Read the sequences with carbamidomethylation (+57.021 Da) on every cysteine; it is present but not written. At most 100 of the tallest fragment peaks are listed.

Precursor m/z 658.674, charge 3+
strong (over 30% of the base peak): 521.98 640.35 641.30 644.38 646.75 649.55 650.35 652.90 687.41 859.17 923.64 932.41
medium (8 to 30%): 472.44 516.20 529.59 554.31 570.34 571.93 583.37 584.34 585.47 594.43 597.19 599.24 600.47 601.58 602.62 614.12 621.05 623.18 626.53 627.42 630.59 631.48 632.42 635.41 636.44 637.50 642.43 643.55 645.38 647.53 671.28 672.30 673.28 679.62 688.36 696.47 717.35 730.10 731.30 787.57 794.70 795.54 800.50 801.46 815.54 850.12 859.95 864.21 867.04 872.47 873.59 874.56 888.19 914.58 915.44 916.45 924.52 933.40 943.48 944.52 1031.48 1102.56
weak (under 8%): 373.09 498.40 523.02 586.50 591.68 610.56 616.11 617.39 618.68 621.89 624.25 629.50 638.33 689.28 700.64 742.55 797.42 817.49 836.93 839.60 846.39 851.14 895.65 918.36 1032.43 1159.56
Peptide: KEEETSIDVAGKPNEVTK (very high)
Calculated monoisotopic mass: 1972.9953 Da | Bonds covered: 12 of 17 | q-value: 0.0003 | Observed mass: 1973.000 Da | Specificity: one end was not made by the enzyme | Stretches of unproven order: S6-I7, P13-V16, T17-K18
What each peak is: {"472.44": "y9²⁺", "516.20": "b4 or b9²⁺", "521.98": "y10²⁺", "599.24": "b5-H2O", "617.39": "b5", "644.38": "b12²⁺", "652.90": "prec-H2O³⁺", "679.62": "y13²⁺", "687.41": "y6", "688.36": "y6 isotope", "730.10": "y14²⁺", "794.70": "y15²⁺", "797.42": "y7-H2O", "815.54": "y7", "817.49": "b7", "859.17": "y16²⁺", "864.21": "b16²⁺", "872.47": "y8", "914.58": "b17²⁺ or y17-H2O²⁺", "923.64": "y17²⁺", "932.41": "b8", "933.40": "b8 isotope", "943.48": "y9", "1031.48": "b9", "1032.43": "b9 isotope", "1102.56": "b10", "1159.56": "b11"}

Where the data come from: Recorded for this sample: run type: standard; material: synthetic tryptic peptide pool. The mass spectrometer used was Orbitrap Fusion ETD, with CID as the fragmentation method. Fragment m/z values are accurate only to about 0.5. Source: synthetic peptides.